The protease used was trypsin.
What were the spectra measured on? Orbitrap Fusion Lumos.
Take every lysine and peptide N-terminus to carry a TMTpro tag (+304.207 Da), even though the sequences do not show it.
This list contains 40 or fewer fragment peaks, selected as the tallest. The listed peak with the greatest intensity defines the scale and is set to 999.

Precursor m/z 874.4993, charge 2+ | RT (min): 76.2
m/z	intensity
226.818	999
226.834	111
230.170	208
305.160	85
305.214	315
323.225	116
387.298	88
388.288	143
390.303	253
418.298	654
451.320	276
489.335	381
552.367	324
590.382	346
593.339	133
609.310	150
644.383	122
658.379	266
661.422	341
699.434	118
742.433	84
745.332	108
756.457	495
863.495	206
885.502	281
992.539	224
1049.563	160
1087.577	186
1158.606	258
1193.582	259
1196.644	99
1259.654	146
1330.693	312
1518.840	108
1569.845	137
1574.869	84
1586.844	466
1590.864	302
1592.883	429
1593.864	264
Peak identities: b1 418.298, y4 756.457, b2 489.335, b3 590.382, b4 661.422, y2 552.367, intact tag 305.214, y9 1330.693, y5 885.502, y1 451.320, y7 1158.606, a1 390.303, b6 992.539, b5 863.495, y6 1087.577, b7 1049.563, y8 1259.654, y3 699.434, b8 1196.644
Candidate: LATAW(+15.99)EGFTK, good, 90%
Chemical formula: C69[13C]14H128N14[15N]4O22 | Error: +2.2 ppm | Explained intensity: 54% | Bond coverage: 9 of 9 | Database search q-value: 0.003 | Precursor neutral mass: 1746.984 Da